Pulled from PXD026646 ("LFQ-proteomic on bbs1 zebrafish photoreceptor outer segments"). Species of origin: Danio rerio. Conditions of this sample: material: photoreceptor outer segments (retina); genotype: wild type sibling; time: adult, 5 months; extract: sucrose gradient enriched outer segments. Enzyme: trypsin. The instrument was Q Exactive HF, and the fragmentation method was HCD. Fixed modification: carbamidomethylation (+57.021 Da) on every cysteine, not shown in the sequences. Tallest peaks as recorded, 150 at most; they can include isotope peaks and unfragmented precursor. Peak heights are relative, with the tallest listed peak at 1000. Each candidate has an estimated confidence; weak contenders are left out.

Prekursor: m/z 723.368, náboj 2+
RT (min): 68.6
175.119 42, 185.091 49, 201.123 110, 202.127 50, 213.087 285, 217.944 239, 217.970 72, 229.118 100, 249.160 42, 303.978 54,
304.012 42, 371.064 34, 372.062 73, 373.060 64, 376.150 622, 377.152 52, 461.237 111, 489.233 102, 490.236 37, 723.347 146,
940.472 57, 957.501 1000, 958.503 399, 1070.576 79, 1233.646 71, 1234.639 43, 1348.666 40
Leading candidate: PDYLPTEQDVLR
Probability: 0.90
PTMs: none | Molecular formula: C64H100N16O22 | Bond coverage: 5 of 11 | Precursor neutral mass: 1444.721 Da | Order taken from the database: P5-L11
Fragment assignments:
| m/z | ion |
|---|---|
| 175.119 | y1 |
| 957.501 | y8 |
| 1070.576 | y9 |
| 1233.646 | y10 |
| 1348.666 | y11 |
| 213.087 | b2 |
| 376.150 | b3 |
| 489.233 | b4 |
| 940.472 | y8-NH3 |
| 185.091 | a2 |
| 461.237 | a4 |
| 377.152 | b3 iso1 |
| 490.236 | b4 iso1 |
| 958.503 | y8 iso1 |
| 1234.639 | y10 iso1 |